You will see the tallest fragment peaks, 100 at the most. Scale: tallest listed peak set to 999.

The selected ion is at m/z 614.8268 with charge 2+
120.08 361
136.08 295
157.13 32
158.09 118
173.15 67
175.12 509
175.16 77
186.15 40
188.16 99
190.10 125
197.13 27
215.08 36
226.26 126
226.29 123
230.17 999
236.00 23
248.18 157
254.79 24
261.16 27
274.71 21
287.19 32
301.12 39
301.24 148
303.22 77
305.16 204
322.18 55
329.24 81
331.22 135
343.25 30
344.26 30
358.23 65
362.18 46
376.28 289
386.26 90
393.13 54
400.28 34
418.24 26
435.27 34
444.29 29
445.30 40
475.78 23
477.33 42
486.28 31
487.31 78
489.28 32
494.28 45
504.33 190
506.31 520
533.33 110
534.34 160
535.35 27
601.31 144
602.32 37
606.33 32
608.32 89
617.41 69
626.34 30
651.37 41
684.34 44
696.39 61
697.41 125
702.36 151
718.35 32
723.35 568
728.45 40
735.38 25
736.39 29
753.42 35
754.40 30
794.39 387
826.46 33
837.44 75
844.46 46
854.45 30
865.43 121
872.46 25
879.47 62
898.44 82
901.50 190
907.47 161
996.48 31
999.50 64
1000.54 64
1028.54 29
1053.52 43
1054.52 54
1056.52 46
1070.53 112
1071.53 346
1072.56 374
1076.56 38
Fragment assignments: cleaved tag at 230.17, b4 at 723.35, y4 at 506.31, y1 at 175.12, b5 at 794.39, immonium F at 120.08, immonium Y at 136.08, y2-NH3 at 305.16, b6 at 907.47, b1 at 331.22, y1-NH3 at 158.09, b3 at 608.32, y7 at 898.44, a1 at 303.22, a6 at 879.47, y2 at 322.18, b2 at 494.28, int. NDA at 301.12, y3 at 435.27, y4-NH3 at 489.28, y6-NH3 at 718.35, y3-NH3 at 418.24, y6 at 735.38
ID: (+229.16)-TYNDALFR
Confidence in the match: 0.99
Also possible: none found
Elemental formula: C53[13C]4H86N13[15N]O16; Calculated mass: 1227.6451 Da; Mass error: -4.9 ppm; Matched intensity: 48%; Bonds covered: 7 of 7; Taxon: Homo sapiens; Observed mass: 1227.639 Da

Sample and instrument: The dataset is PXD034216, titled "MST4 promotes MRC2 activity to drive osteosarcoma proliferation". Sampled organism(s): Homo sapiens. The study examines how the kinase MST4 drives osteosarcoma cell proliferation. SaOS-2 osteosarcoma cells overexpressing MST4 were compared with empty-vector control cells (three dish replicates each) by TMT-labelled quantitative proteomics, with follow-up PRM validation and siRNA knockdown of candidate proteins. Conditions of this sample: strain: SaOS-2; material: osteosarcoma cells; tmt mix: MST4 overexpression and empty vector control, three replicates each. Digestion of the proteins employed trypsin. How were the spectra acquired? On Orbitrap Fusion, using HCD.